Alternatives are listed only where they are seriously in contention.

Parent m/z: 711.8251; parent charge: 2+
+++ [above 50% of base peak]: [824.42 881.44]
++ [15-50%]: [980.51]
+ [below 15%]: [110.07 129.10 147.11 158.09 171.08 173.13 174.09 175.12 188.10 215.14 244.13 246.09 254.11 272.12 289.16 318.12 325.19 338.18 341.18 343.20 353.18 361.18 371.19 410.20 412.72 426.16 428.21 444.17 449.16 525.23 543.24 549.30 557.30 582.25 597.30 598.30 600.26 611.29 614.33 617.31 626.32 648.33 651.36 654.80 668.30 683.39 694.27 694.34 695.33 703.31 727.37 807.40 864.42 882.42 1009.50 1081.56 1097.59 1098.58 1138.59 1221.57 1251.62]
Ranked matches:
#1 NSPDKGEIEDYR (highly likely, 90%)
PTMs: none | Molecular formula: C59H91N17O24 | Calculated monoisotopic mass: 1421.6423 Da | Intensity explained: 14% | Bond coverage: 7 of 11 | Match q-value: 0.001 | Protein match: Polyribonucleotide nucleotidyltransferase 1, mitochondrial (PNPT1, A0AAA9T7E7) | Location: 504-515 | Protein's organism: Bos taurus | Neutral mass: 1421.636 Da | Residues the ladder does not order: P3-D4, K5-E7, E9-D10
Matched peaks: [(175.12, "y1"), (338.18, "y2"), (582.25, "y4"), (695.33, "y5"), (1009.50, "y8"), (1221.57, "y10"), (611.29, "y10(2+)"), (654.80, "y11(2+)"), (543.24, "b10(2+)"), (158.09, "y1-NH3"), (525.23, "b5-NH3"), (174.09, "a2"), (703.31, "p-NH3(2+)")]

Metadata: The sample is from Bos taurus. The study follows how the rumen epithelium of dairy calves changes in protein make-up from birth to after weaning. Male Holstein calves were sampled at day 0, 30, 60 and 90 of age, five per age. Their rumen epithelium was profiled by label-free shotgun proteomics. Recorded for this sample: strain: Holstein; material: rumen epithelium. Cleavage enzyme: trypsin. Peptides were fragmented with HCD and the spectra were recorded on Q Exactive HF.